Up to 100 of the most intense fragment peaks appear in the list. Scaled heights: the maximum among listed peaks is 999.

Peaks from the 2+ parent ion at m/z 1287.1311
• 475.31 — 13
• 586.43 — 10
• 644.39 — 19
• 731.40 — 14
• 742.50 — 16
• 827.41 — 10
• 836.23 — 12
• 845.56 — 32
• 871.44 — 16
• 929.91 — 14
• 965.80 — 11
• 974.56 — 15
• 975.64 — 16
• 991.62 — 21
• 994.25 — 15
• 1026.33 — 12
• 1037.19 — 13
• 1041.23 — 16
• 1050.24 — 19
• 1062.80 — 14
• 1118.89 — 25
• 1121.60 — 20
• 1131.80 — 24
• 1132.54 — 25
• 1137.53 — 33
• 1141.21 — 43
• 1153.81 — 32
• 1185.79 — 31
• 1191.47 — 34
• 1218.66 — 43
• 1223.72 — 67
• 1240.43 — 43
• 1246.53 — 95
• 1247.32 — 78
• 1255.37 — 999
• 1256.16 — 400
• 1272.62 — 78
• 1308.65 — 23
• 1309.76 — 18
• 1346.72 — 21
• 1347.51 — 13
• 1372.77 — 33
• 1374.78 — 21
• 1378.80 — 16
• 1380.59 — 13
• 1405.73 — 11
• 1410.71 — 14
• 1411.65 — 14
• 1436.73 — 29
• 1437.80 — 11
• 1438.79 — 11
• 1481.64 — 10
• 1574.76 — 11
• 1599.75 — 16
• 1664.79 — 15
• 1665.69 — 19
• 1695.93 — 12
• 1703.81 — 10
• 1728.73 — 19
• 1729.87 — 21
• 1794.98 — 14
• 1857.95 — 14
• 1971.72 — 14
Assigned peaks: -
Best match: no confident match
Precursor neutral mass: 2572.248 Da

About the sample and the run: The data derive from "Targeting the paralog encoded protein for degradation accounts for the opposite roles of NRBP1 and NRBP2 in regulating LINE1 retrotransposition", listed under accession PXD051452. The specimen is from Homo sapiens. Recorded for this sample: strain: MCF-7; material: cells; extract: immunoprecipitate, in-gel trypsin digest. The enzyme used for digestion was trypsin. Expect fragment mass errors of up to 0.5 m/z.